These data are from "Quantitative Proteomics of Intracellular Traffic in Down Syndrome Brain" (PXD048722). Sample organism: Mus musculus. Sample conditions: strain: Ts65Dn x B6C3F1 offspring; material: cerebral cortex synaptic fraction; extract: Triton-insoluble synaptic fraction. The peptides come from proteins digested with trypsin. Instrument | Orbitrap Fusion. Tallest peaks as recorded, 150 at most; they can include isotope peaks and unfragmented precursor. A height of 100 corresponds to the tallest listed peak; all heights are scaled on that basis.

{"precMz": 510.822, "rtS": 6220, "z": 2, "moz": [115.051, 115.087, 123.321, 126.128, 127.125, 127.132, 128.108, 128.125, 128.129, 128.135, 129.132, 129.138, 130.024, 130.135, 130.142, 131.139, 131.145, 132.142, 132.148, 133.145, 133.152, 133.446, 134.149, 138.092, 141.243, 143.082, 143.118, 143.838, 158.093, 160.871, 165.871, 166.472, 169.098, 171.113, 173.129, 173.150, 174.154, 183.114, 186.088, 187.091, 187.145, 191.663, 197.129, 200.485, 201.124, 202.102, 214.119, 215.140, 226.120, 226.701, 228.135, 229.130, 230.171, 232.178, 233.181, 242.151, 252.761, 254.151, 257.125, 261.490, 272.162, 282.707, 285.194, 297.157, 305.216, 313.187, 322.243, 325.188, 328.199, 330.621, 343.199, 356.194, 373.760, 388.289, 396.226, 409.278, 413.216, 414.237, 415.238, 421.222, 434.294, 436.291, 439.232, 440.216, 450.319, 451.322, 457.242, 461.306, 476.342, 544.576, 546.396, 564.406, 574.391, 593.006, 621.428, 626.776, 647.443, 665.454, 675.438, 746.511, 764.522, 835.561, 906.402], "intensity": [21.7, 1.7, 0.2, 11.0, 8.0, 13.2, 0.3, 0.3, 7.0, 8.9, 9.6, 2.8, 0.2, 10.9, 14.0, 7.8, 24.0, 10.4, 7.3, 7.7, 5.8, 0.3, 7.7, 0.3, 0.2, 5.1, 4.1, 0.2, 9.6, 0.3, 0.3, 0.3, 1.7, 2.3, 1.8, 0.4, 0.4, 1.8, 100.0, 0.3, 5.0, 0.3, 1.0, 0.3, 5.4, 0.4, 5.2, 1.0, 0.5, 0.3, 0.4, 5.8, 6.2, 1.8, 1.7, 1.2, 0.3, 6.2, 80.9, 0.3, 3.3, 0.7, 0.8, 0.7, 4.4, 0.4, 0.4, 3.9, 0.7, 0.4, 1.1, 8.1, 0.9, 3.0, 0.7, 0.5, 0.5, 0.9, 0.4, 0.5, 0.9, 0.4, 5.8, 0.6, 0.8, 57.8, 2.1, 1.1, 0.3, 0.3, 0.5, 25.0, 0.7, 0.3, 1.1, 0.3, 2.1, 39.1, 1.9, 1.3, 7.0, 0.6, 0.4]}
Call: GQALSIK(tmtpro) 0.80
Observed mass: 1019.629 Da
Peak labels:
| m/z | ion |
|---|---|
| 451.32 | y1 |
| 564.41 | y2 |
| 764.52 | y4 |
| 835.56 | y5 |
| 186.09 | b2 |
| 257.13 | b3 |
| 457.24 | b5 |
| 434.29 | y1-NH3 |
| 546.40 | y2-H2O |
| 746.51 | y4-H2O |
| 373.76 | y4-H2O^2 |
| 409.28 | y5-H2O^2 |
| 439.23 | b5-H2O |
| 440.22 | b5-NH3 |
| 158.09 | a2 |
| 229.13 | a3 |
| 173.13 | int(LS-CO) |
| 183.11 | int(LS-H2O) |
| 201.12 | int(LS) |
| 254.15 | int(ALS-H2O) |
| 272.16 | int(ALS) |
| 313.19 | int(QAL) |
| 305.22 | whole tag |
| 126.13 | reporter |
| 127.13 | reporter |
| 127.13 | reporter |
| 128.13 | reporter |
| 128.13 | reporter |
| 128.14 | reporter |
| 129.13 | reporter |
| 129.14 | reporter |
| 130.14 | reporter |
| 130.14 | reporter |
| 131.14 | reporter |
| 131.15 | reporter |
| 132.14 | reporter |
| 132.15 | reporter |
| 133.15 | reporter |
| 133.15 | reporter |
| 134.15 | reporter |
| 187.09 | b2 13C |